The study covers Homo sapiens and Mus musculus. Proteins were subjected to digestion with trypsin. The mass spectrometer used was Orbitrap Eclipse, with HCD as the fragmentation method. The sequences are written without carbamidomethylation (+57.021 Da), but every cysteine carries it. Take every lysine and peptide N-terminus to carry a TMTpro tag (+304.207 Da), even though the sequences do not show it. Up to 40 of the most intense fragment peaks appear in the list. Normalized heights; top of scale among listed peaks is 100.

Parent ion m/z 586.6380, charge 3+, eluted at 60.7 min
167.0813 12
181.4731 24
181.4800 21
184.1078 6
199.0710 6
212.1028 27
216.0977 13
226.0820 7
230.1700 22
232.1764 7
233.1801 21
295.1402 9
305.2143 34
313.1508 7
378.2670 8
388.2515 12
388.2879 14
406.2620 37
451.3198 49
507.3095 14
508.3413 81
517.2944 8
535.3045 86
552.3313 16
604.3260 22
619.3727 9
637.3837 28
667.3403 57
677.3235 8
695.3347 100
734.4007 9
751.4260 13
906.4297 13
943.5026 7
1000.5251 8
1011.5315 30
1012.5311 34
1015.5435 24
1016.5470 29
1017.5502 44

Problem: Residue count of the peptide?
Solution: It contains 10 residues.

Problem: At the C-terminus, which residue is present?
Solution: Lysine (K)

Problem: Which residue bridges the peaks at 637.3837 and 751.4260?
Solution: The difference is 114.0423, which corresponds to asparagine (N), residue mass 114.0429.

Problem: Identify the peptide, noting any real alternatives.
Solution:
  TECPNTNEGK - 99%

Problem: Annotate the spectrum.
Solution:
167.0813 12 none
181.4731 24 none
181.4800 21 none
184.1078 6 int PN-CO
199.0710 6 none
212.1028 27 int PN
216.0977 13 int NT
226.0820 7 none
230.1700 22 none
232.1764 7 none
233.1801 21 none
295.1402 9 int PNT-H2O
305.2143 34 cleaved tag
313.1508 7 int PNT
378.2670 8 a1
388.2515 12 none
388.2879 14 none
406.2620 37 b1
451.3198 49 y1
507.3095 14 a2
508.3413 81 y2
517.2944 8 b2-H2O
535.3045 86 b2
552.3313 16 none
604.3260 22 none
619.3727 9 y3-H2O
637.3837 28 y3
667.3403 57 a3
677.3235 8 b3-H2O
695.3347 100 b3
734.4007 9 y4-NH3
751.4260 13 y4
906.4297 13 b5
943.5026 7 none
1000.5251 8 none
1011.5315 30 none
1012.5311 34 none
1015.5435 24 none
1016.5470 29 none
1017.5502 44 none

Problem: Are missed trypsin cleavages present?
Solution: None were missed.

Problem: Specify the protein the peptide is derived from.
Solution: MICOS complex subunit Mic60 (Immt, Q8CAQ8, Mus musculus), residues 170 to 179.

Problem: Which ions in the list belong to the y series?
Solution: y1, y2, y3 and y4.

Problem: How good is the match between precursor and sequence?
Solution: We calculate m/z 586.6376, so the error is +0.6 ppm.